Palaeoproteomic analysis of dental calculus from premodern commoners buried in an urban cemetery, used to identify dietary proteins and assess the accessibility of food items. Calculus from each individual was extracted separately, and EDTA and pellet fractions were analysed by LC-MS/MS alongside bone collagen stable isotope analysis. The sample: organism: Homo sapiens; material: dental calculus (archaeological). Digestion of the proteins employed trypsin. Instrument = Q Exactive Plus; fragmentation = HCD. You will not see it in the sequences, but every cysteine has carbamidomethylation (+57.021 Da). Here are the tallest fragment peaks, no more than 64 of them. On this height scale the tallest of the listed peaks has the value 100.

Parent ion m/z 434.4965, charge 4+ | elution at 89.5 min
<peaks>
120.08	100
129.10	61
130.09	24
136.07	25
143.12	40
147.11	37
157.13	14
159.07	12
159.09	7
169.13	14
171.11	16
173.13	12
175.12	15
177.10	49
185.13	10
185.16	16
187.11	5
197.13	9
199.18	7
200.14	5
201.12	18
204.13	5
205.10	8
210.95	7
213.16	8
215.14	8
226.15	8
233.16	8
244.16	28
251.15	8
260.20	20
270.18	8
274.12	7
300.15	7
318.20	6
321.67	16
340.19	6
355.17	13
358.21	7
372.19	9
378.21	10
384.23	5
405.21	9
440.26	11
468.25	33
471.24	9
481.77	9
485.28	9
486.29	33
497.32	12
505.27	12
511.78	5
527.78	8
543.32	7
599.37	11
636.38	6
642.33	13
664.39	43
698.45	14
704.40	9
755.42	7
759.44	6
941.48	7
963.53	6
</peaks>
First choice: QSRIPVIADIHFNPK
Confidence in the match: confident
PTMs: none; Elemental formula: C79H127N23O21; Calculated monoisotopic mass: 1733.9577 Da; Precursor mass error: -0.5 ppm; Bond coverage: 10 of 14; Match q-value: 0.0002; Measured neutral mass: 1733.957 Da
Labelled peaks: F immonium (120.08) | y1-H2O (129.10) | y1-NH3 (130.09) | y1 (147.11) | y2-H2O (226.15) | y2 (244.16) | internal-IAD (300.15) | y5++ (321.67) | b3-NH3 (355.17) | y3 (358.21) | b3 (372.19) | y6++ (378.21) | b4-NH3 (468.25) | y8++ (471.24) | b9-H2O++ (481.77) | b4 (485.28) | y4 (505.27) | y9++ (527.78) | y5 (642.33) | y6 (755.42) | y8 (941.48) | b9-NH3 (963.53)